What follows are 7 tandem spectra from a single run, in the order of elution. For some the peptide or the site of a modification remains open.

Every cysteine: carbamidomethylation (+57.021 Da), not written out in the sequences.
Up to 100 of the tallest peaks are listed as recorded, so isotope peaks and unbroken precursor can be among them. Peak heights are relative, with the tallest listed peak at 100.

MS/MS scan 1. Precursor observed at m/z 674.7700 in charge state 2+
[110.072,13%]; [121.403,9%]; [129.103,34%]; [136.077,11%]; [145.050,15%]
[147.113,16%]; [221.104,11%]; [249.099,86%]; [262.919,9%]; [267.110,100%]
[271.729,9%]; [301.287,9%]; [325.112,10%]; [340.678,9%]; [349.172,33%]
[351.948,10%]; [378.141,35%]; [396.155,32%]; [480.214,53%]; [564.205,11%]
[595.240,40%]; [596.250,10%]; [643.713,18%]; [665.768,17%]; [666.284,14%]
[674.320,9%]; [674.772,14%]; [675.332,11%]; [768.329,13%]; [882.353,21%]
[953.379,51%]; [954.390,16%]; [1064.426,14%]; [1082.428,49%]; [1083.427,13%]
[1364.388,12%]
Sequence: EHEADTAN[Deamidated]MSDK (prob. 99%)
PTMs: deamidation on N8; Mass error: +0.4 ppm; Bonds covered: 8 of 11; Neutral mass: 1347.525 Da
Explained peaks:
267.11 → b2
249.10 → b2-H2O
480.21 → y4
953.38 → y9
1082.43 → y10
595.24 → y5
378.14 → b3-H2O
129.10 → y1-H2O
349.17 → y3
396.16 → b3
882.35 → y8
665.77 → precursor-H2O^2
954.39 → y9+i
147.11 → y1
666.28 → y6
1064.43 → y10-H2O
674.77 → precursor^2
1083.43 → y10+i
110.07 → imm H
564.21 → b5-H2O

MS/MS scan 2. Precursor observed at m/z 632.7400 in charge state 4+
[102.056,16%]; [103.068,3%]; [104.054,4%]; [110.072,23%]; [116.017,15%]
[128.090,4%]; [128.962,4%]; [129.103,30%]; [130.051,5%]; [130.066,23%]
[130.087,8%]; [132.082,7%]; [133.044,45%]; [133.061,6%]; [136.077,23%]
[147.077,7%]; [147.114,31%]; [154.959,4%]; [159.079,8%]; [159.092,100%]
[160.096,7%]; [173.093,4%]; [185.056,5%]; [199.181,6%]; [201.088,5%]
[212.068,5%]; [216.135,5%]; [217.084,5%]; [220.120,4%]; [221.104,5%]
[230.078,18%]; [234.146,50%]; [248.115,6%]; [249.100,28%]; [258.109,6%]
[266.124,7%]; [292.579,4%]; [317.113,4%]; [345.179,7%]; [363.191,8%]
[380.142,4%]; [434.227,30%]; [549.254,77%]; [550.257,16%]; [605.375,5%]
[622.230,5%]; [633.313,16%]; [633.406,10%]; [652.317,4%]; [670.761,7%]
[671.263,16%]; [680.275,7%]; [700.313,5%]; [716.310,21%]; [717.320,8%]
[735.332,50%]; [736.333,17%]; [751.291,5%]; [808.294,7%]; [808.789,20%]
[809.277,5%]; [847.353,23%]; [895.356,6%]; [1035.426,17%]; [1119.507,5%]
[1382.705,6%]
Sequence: QHMENEM[Oxidation]AHYACDCWDAESK (prob. 85%); anything else (prob. 15%)
PTMs: oxidation on M7; Mass error: +0.5 ppm; Bonds covered: 8 of 19; Neutral mass: 2526.931 Da
Explained peaks:
159.09 → imm W
549.25 → y5
735.33 → y6
234.15 → y2
133.04 → imm C(cam)
147.11 → y1
129.10 → y1-H2O
434.23 → y4
249.10 → b2-NH3
110.07 → imm H
136.08 → imm Y
808.79 → b13-NH3^2
736.33 → y6+i
671.26 → b11-NH3^2
102.06 → imm E
550.26 → y5+i
363.19 → y3
130.09 → y1-NH3
670.76 → b11-H2O^2
808.29 → b13-H2O^2
266.12 → b2
345.18 → y3-H2O
160.10 → imm W+i
895.36 → y7
248.12 → b2-H2O
201.09 → internal AE
751.29 → b6-H2O
217.08 → internal ES
216.14 → y2-H2O
380.14 → b3-NH3
173.09 → y3-H2O^2
104.05 → imm M

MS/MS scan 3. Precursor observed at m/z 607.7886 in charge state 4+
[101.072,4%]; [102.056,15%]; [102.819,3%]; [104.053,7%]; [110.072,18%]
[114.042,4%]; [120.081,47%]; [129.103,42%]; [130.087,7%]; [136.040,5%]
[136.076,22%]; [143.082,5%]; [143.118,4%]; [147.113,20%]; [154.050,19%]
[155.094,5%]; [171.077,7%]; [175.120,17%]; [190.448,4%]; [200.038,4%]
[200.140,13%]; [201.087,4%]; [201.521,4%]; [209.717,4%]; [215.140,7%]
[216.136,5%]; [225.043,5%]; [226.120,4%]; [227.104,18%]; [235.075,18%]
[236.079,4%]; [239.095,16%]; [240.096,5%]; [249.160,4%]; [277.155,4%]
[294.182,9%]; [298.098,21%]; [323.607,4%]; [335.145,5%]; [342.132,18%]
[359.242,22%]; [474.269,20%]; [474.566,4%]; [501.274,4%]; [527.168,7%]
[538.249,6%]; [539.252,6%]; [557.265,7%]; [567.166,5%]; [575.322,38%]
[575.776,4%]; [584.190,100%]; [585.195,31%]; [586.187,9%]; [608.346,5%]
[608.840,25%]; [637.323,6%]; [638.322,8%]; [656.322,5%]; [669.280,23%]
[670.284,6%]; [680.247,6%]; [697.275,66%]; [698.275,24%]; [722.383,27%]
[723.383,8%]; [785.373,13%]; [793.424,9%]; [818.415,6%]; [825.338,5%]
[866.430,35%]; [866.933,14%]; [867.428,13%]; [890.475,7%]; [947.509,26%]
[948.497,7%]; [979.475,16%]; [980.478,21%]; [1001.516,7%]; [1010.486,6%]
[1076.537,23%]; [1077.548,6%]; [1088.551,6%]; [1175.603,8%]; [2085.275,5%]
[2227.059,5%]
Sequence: HCNN[Deamidated]GIPEDSKVEGPAFTDAIR (prob. 65%); HCN[Deamidated]NGIPEDSKVEGPAFTDAIR (prob. 30%)
Localization is not certain.
Neutral mass: 2427.125 Da
Explained peaks, taking the likeliest candidate:
584.19 → b5
697.28 → b6
120.08 → imm F
575.32 → y5
866.43 → y16^2
585.20 → b5+i
722.38 → y6
698.28 → b6+i
1076.54 → y10
669.28 → a6
359.24 → y3
298.10 → b2
474.27 → y4
110.07 → imm H
342.13 → internal PED
227.10 → internal PE
175.12 → y1
102.06 → imm E
866.93 → y16^2+i
867.43 → y16^2+2i
793.42 → y7
1175.60 → y11
723.38 → y6+i
890.48 → y8
527.17 → b4
670.28 → a6+i
1077.55 → y10+i
680.25 → b6-NH3
216.14 → internal SK
567.17 → b5-NH3
226.12 → internal GPA

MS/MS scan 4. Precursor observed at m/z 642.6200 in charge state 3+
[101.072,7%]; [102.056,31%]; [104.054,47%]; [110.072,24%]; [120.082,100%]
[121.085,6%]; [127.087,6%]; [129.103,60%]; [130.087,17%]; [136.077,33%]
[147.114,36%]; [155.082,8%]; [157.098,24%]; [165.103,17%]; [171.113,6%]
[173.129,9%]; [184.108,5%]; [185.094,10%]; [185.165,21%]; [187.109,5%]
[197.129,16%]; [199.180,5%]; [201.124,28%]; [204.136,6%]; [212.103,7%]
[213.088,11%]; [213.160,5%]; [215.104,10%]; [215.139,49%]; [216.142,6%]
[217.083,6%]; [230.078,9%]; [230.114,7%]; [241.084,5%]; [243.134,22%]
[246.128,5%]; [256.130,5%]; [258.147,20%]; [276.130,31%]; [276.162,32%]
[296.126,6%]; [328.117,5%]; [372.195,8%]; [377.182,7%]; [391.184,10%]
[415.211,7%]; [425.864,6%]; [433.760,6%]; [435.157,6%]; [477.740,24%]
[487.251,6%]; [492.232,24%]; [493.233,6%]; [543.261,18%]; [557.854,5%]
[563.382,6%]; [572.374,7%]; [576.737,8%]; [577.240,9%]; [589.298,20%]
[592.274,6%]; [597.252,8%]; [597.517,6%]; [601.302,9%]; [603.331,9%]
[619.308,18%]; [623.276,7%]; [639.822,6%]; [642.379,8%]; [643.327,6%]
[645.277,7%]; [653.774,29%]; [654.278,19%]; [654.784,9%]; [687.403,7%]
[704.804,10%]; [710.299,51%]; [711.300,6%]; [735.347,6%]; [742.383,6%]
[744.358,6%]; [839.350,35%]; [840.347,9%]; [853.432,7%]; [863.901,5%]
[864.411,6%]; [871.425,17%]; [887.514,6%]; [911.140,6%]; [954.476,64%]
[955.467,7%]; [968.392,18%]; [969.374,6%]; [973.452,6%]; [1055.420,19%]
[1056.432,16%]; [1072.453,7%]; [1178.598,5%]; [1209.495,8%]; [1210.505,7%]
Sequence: ELFQTPGPSEESMTDEK picked at isotope +1 (prob. 85%); anything else (prob. 15%)
PTMs: none; Bonds covered: 12 of 16; Neutral mass: 1924.838 Da (M+1 peak)
Explained peaks:
120.08 → imm F
129.10 → y1-H2O
710.30 → y6
215.14 → a2
104.05 → imm M
147.11 → y1
839.35 → y7
102.06 → a1
653.77 → y12^2
157.10 → internal PS-CO
492.23 → y4
243.13 → b2
258.15 → y2-H2O
654.28 → y12^2+i
1055.42 → y9
619.31 → b5
968.39 → y8
130.09 → y1-NH3
1056.43 → y9+i
391.18 → y3
185.09 → internal PS
654.78 → y12^2+2i
577.24 → y10^2+i
601.30 → b5-H2O
840.35 → y7+i
372.20 → b3-H2O
155.08 → internal PG
597.25 → internal PGPSEE
576.74 → y10^2
1209.50 → y11
623.28 → y5
101.07 → imm Q
230.11 → internal QT
212.10 → internal QT-H2O
1210.51 → y11+i
645.28 → y12-NH3^2
377.18 → internal FQT
217.08 → internal SE
127.09 → internal PG-CO
435.16 → internal SMTD
121.09 → imm F+i
216.14 → a2+i
493.23 → y4+i
711.30 → y6+i
256.13 → internal TPG

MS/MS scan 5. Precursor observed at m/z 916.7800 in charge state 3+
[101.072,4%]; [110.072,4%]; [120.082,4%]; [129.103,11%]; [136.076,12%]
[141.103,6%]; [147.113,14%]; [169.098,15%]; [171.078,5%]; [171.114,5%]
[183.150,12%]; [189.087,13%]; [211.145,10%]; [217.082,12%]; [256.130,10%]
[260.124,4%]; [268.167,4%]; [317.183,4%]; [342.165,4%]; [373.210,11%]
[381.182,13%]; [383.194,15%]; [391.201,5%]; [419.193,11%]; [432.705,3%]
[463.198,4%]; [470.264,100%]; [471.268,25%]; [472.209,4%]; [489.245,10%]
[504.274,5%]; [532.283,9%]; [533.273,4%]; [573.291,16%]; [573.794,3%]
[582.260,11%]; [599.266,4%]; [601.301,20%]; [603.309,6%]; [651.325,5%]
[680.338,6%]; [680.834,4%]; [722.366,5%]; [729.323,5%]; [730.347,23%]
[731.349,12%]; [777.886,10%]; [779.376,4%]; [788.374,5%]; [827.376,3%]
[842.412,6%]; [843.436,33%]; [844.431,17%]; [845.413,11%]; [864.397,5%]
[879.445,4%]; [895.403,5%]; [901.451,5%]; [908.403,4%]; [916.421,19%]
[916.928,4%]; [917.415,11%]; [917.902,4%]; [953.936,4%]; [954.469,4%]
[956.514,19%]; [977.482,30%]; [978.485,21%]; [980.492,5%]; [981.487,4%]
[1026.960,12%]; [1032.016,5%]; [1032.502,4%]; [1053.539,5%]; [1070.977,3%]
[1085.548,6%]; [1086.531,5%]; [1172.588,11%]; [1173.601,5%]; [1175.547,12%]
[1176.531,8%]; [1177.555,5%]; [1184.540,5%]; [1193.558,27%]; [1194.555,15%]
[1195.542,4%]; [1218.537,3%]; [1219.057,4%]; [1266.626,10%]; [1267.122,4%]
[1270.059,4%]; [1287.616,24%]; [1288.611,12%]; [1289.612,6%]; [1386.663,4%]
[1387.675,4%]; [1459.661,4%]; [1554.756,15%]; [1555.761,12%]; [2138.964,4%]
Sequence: TDPGTATNHQGLPAVDSEILEMPPEK picked at isotope +1 (prob. 90%)
PTMs: none; Bonds covered: 15 of 25; Neutral mass: 2747.318 Da (M+1 peak)
Explained peaks:
470.26 → y4
843.44 → y7
1193.56 → b12
471.27 → y4+i
1287.62 → y11
730.35 → y6
601.30 → y5
956.51 → y8
383.19 → internal PAVD
1554.76 → y14
169.10 → internal PA
1194.56 → b12+i
147.11 → y1
189.09 → a2
217.08 → b2
731.35 → y6+i
1288.61 → y11+i
1555.76 → y14+i
1175.55 → b12-H2O
183.15 → internal LP-CO
373.21 → y3
1172.59 → y10
129.10 → y1-H2O
256.13 → internal PGT
211.15 → internal LP
777.89 → y14^2
1176.53 → b12-NH3
1289.61 → y11+2i
141.10 → internal PA-CO
1085.55 → y9
788.37 → b16^2
171.11 → internal GL
895.40 → b9
1173.60 → y10+i
110.07 → imm H
1386.66 → y12
268.17 → internal GLP
1387.68 → y12+i
101.07 → imm Q
779.38 → b16-H2O^2
472.21 → b5
599.27 → internal PAVDSE

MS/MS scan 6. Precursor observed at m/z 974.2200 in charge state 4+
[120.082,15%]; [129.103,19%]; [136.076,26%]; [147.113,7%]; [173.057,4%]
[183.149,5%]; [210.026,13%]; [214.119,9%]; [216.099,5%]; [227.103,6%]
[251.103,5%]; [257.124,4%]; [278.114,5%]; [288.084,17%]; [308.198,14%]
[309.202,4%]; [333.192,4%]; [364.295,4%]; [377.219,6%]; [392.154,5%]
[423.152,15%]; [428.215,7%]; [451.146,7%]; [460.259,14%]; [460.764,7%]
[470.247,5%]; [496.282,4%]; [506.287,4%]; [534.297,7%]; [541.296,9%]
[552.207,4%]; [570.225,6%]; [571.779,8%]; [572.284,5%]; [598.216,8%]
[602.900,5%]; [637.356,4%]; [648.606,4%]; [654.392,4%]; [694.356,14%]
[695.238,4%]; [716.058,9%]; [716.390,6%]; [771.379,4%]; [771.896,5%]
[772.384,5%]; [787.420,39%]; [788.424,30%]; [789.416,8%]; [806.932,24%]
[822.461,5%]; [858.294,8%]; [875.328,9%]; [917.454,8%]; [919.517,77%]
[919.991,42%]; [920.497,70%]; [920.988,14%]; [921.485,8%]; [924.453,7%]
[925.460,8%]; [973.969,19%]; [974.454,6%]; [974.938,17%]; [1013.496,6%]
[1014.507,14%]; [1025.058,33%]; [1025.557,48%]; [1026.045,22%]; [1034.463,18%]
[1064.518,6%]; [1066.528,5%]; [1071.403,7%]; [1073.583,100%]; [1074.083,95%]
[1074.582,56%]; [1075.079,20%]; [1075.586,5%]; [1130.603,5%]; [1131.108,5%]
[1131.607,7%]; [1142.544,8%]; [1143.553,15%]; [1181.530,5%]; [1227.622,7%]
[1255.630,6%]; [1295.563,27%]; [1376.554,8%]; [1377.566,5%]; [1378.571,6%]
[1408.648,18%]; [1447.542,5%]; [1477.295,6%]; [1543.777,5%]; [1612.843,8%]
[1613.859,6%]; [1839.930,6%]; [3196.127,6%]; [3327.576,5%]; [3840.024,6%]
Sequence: GDDYFNYN[Deamidated]VQQTSTNPPLPEPGYFTKPPIAAHASR (prob. 30%); GDDYFNYNVQQ[Deamidated]TSTNPPLPEPGYFTKPPIAAHASR (prob. 25%); GDDYFNYNVQ[Deamidated]QTSTNPPLPEPGYFTKPPIAAHASR (prob. 25%); anything else (prob. 20%)
Localization is not certain.
Neutral mass: 3892.851 Da
Explained peaks, taking the likeliest candidate:
1073.58 → y20^2
1074.08 → y20^2+i
919.52 → y9
920.50 → y17^2+i
1074.58 → y20^2+2i
1025.56 → y19^2+i
919.99 → y17^2
1025.06 → y19^2
136.08 → imm Y
806.93 → y15^2
1075.08 → y20^2+3i
288.08 → b3
423.15 → a4
120.08 → imm F
460.26 → y9^2
694.36 → internal PGYFTK
308.20 → internal PPL
716.06 → y20^3
541.30 → y5
875.33 → b7
598.22 → b5
858.29 → b7-NH3
1612.84 → y15
460.76 → y9^2+i
451.15 → b4
1071.40 → b9-H2O
534.30 → internal PPLPE
1131.61 → y11-NH3
570.23 → a5
716.39 → y20^3+i
227.10 → internal PE
1613.86 → y15+i
377.22 → internal FTK
470.25 → y4
1130.60 → y21^2
278.11 → internal NY
822.46 → y8
216.10 → internal TN
1131.11 → y21^2+i
695.24 → b6-NH3
309.20 → internal PPL+i
173.06 → b2
257.12 → internal QQ
333.19 → y3

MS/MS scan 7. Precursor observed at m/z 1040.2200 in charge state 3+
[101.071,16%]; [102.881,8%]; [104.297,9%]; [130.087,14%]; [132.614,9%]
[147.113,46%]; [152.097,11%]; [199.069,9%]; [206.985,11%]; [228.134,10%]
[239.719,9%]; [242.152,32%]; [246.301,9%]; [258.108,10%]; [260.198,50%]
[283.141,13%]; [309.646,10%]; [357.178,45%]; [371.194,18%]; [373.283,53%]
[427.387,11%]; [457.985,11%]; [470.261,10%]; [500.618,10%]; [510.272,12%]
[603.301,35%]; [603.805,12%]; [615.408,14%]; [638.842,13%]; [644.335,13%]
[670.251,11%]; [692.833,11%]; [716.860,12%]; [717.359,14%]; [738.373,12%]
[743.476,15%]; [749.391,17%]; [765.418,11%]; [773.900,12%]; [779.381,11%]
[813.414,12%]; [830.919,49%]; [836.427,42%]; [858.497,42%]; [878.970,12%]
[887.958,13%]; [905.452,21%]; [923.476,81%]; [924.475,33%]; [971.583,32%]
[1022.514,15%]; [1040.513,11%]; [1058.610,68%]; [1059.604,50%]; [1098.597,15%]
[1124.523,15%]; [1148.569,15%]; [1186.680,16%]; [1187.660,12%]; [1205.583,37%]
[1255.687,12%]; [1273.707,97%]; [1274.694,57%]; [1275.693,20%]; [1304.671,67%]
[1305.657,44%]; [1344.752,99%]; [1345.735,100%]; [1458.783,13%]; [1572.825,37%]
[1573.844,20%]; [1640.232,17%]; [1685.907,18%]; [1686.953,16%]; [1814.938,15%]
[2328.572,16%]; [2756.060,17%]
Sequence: LQEQHLSSPQGVQ[Deamidated]LDIASQSLDQEILLK (prob. 95%); LQEQHLSSPQGVQLDIASQ[Deamidated]SLDQEILLK (prob. 5%)
Localization is not certain.
PTMs: deamidation on Q13; Mass error: +6.0 ppm; Bonds covered: 21 of 27; Neutral mass: 3117.638 Da
Explained peaks, taking the likeliest candidate:
1344.75 → y12
1273.71 → y11
923.48 → b8
1058.61 → y9
1304.67 → b12
373.28 → y3
260.20 → y2
1059.60 → y9+i
147.11 → y1
357.18 → internal LDQ
836.43 → b7
858.50 → y7
1572.83 → y14
1205.58 → b11
603.30 → b11^2
924.48 → b8+i
971.58 → y8
242.15 → b2
905.45 → b8-H2O
1685.91 → y15
371.19 → b3
749.39 → b6
101.07 → imm Q
1186.68 → y10
1098.60 → y20^2
743.48 → y6
1022.51 → b19-NH3^2
1148.57 → b10
717.36 → b13^2
130.09 → y1-NH3
615.41 → y5
283.14 → internal PQG
644.34 → b12-NH3^2
887.96 → b16^2
1255.69 → y11-H2O
773.90 → b14^2
603.81 → b11^2+i
258.11 → internal QE

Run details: Sample origin: Homo sapiens. Conditions of this sample: material: cell line. Enzymatic digestion was performed using trypsin. Peptides were fragmented with HCD.